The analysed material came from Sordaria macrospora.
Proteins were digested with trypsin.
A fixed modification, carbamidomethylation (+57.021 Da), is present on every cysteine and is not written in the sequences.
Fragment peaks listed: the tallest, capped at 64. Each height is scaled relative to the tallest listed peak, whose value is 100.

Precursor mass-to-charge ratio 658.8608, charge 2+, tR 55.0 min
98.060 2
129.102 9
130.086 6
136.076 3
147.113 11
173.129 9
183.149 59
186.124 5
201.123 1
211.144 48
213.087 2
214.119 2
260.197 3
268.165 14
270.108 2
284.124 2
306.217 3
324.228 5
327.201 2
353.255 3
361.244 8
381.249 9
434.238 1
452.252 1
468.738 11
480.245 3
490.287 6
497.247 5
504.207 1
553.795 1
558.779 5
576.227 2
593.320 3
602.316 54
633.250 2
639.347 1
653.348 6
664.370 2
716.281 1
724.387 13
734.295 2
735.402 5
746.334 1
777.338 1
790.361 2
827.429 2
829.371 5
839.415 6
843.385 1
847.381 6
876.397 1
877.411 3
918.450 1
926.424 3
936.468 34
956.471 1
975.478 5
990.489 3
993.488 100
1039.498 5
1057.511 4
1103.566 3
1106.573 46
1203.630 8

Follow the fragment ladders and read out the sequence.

With m/z 658.8608 and charge 2+, the precursor has a neutral mass of 1315.707 Da.

y series, read from the C-terminus, starting from water plus a proton (19.018):
y1 147.113: +128.095 = K
y2 260.197: +113.084 = L/I
y3 361.244: +101.047 = T
y4 490.287: +129.043 = E
y5 653.348: +163.061 = Y
y6 724.387: +71.039 = A
y7 839.415: +115.028 = D
y8 936.468: +97.053 = P
y9 993.488: +57.020 = G
y10 1106.573: +113.085 = L/I
y11 1203.630: +97.057 = P
Going from the last y ion to the whole peptide (MH+): 113.08 = L/I

With a proton (1.007) as the starting point, the b ladder from the N-terminus reads:
b2 211.144: +210.137 = a gap that fits L/I + P (order open)
b3 324.228: +113.084 = L/I
b4 381.249: +57.021 = G
b 664.370: +283.121 = a gap that fits P + W (order open)
b 827.429: +163.059 = Y
b 956.471: +129.042 = E
b 1057.511: +101.040 = T
The whole peptide (MH+ - H2O) lies 241.19 above the last b ion, matching a gap that fits K + L/I (order open)

LPLGPDAYETLK matches; calculated mass 1315.702 Da. These steps cannot tell L from I.

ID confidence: very strong, 99%
Peak identities: y1-H2O (129.10), y1-NH3 (130.09), immonium Y (136.08), y1 (147.11), a2 (183.15), b2 (211.14), internal PD (213.09), y2 (260.20), internal PLG (268.17), internal GPD (270.11), internal PDA (284.12), b3-H2O (306.22), b3 (324.23), a4 (353.26), y3 (361.24), b4 (381.25), y8^2+ (468.74), internal PLGPD (480.25), y4 (490.29), y9^2+ (497.25), y10^2+ (553.80), internal PDAYE (576.23), y11^2+ (602.32), y5 (653.35), b7 (664.37), y6 (724.39), b8 (827.43), y7 (839.42), y8-H2O (918.45), y8 (936.47), b9 (956.47), y9-H2O (975.48), y9 (993.49), b10 (1057.51), y10 (1106.57), y11 (1203.63)